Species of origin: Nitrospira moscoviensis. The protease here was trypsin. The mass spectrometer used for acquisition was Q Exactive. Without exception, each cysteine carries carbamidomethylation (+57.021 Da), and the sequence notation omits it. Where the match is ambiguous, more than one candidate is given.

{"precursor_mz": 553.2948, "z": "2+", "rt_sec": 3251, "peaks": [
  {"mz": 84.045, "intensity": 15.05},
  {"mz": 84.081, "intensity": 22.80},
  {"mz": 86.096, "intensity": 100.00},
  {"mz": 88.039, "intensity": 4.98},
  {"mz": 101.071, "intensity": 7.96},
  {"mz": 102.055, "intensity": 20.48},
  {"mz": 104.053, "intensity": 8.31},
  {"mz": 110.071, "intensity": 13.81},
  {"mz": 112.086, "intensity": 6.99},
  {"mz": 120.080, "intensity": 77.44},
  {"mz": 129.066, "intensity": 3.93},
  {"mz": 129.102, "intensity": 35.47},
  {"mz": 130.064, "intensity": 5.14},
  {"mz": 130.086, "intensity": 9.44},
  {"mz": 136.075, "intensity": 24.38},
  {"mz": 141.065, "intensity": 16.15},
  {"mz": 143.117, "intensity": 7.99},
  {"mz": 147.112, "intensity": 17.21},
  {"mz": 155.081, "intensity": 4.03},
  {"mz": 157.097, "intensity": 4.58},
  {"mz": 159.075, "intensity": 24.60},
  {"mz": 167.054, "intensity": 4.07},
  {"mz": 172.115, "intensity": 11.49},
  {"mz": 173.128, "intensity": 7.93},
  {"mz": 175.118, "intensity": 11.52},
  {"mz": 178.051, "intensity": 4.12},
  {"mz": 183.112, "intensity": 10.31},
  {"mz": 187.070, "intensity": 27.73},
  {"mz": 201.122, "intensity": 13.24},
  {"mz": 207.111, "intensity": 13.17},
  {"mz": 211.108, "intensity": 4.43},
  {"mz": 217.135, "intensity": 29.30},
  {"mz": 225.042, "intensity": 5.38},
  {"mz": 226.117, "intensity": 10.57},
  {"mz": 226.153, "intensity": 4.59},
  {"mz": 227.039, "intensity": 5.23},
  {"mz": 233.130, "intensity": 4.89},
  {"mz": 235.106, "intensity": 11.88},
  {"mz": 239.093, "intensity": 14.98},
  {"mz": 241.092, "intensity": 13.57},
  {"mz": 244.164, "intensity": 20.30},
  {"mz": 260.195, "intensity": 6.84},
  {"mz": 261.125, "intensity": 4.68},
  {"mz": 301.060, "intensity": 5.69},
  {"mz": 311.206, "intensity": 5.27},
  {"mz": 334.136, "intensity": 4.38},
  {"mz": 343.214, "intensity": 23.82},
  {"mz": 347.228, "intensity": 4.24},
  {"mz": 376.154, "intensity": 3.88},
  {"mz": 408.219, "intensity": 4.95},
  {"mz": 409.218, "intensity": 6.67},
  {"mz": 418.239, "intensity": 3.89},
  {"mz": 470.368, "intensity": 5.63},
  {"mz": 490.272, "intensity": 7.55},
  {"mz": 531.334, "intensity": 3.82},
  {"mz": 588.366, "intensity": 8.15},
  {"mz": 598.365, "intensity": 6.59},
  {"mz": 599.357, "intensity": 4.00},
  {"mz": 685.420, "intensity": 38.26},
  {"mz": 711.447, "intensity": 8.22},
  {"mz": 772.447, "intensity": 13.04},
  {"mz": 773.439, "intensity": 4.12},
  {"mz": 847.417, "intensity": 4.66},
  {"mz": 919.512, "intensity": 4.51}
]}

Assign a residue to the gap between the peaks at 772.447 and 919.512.
That is a gap of 147.065, so it matches phenylalanine (F) (residue mass 147.068).

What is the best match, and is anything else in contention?
GEFSPGALSLK (prob. 99%)

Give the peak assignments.
86.096: immonium L/I
120.080: immonium F
685.420: y7
129.102: y1-H2O
187.070: b2
159.075: a2
343.214: y7++
84.081: immonium K-NH3
102.055: immonium E
147.112: y1
84.045: immonium E-H2O
201.122: internal LS
207.111: internal FS-CO
772.447: y8
235.106: internal FS
226.117: internal PGA
183.112: internal LS-H2O
130.086: y1-NH3
588.366: y6
101.071: internal GA-CO
173.128: internal LS-CO
260.195: y2
919.512: y9
334.136: b3
347.228: y3
155.081: internal PG
129.066: internal GA

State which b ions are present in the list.
b2 and b3.

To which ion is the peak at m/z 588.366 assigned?
Peak m/z 588.366 -> y6: the last 6 residues (GALSLK), charge 1+.

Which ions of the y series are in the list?
y1, y2, y3, y6, y7, y8 and y9.

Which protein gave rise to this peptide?
Putative Glycosyl transferase, group 1 (NITMOv2_3491, A0A0K2GG01), residues 125 to 135.